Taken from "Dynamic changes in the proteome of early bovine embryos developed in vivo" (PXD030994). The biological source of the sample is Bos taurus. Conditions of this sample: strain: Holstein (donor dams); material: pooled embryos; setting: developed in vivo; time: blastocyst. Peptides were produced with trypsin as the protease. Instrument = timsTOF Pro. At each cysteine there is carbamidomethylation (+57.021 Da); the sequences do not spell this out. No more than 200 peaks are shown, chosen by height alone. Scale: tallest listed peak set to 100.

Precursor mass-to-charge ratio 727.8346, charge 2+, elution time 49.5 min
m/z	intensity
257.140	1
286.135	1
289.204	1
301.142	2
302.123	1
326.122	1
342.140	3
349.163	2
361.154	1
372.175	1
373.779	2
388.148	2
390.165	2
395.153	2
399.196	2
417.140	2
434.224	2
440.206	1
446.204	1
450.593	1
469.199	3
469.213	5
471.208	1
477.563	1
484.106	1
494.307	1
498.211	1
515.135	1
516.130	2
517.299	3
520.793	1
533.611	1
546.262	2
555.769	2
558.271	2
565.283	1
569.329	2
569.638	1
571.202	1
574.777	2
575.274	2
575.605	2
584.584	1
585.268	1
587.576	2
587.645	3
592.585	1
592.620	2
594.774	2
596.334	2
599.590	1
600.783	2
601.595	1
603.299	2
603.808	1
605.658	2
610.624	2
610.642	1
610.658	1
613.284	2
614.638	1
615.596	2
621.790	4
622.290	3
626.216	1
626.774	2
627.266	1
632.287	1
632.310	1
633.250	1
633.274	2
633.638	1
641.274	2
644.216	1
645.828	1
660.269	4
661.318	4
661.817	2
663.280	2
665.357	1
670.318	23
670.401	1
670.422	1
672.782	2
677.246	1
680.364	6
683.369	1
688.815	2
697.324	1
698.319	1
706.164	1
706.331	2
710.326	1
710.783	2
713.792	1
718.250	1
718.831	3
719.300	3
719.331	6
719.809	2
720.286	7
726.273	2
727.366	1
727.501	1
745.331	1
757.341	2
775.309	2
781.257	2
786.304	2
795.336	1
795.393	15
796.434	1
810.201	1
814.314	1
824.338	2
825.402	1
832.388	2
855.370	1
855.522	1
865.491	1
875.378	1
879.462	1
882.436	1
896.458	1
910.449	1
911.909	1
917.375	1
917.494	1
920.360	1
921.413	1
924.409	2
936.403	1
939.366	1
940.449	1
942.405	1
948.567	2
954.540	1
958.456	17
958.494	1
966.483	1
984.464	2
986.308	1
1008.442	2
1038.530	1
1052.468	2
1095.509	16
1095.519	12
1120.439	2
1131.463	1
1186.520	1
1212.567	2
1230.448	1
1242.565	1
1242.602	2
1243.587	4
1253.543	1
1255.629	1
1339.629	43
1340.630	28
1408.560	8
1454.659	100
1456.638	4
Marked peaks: [(517.299, "y4"), (680.364, "y5 +Y"), (795.393, "y6 +D"), (958.456, "y7 +Y"), (1095.519, "y8 +H"), (1242.602, "y9 +F"), (621.790, "y9^2"), (1339.629, "y10 +P"), (670.318, "y10^2"), (660.269, "b5"), (775.309, "b6 +D"), (388.148, "b6^2"), (940.449, "y7-H2O"), (471.208, "y7-NH3^2"), (613.284, "y9-NH3^2"), (661.318, "y10-H2O^2"), (342.140, "b3-H2O"), (920.360, "b7-H2O"), (718.831, "p-H2O^2"), (719.331, "p-NH3^2"), (1454.659, "p"), (622.290, "y9^2 13C"), (661.817, "y10-H2O^2 13C"), (1340.630, "y10 13C")]
What it could be:
#1 DPFHYDYQTLR [near certain]
PTMs: none
Monoisotopic mass: 1453.6626 Da
Precursor error: -5.5 ppm
Matched intensity: 55%
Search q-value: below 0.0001
Protein match: FXYD domain-containing ion transport regulator 6 (FXYD6, Q3MHZ5)
Measured neutral mass: 1453.655 Da
Stretches of unproven order: Q8-R11